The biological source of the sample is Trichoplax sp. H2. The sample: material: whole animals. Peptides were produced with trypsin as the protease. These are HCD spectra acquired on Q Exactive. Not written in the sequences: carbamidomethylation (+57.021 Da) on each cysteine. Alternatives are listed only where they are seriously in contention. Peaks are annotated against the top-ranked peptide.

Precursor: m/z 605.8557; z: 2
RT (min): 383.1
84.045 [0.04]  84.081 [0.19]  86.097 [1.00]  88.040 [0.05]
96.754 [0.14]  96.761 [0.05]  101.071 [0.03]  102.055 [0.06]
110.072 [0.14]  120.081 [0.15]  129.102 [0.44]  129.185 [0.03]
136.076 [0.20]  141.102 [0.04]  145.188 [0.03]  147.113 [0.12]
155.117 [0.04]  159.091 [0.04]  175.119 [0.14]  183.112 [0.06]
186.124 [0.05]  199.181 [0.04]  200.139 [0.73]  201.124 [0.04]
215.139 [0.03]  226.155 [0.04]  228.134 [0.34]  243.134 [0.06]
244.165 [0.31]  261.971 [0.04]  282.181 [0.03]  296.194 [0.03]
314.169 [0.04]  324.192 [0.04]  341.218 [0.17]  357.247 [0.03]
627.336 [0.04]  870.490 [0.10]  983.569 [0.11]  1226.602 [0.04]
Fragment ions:
| m/z | ion |
|---|---|
| 147.113 | y1 +K |
| 244.165 | y2 +P |
| 357.247 | y3 +I |
| 870.490 | y8 |
| 983.569 | y9 +I |
| 228.134 | b2 +NL |
| 341.218 | b3 +I |
| 129.102 | y1-18 |
| 226.155 | y2-18 |
| 324.192 | b3-17 |
| 200.139 | a2 |
| 215.139 | internal IE-28 |
| 243.134 | internal IE |
| 282.181 | internal AIP |
| 314.169 | internal EIA |
| 84.045 | immonium E-18 |
| 84.081 | immonium K-17 |
| 86.097 | immonium L/I |
| 102.055 | immonium E |
Suggested sequence: NLIEIAEAIPK
Assignment confidence: 99%
PTMs: none; Elemental formula: C55H95N13O17; Monoisotopic mass: 1209.6969 Da; Error: -0.0 ppm; Intensity explained: 73%; Bonds covered: 5 of 10; Observed mass: 1209.697 Da; Residues whose order the peaks leave open: N1-L2, E4-A8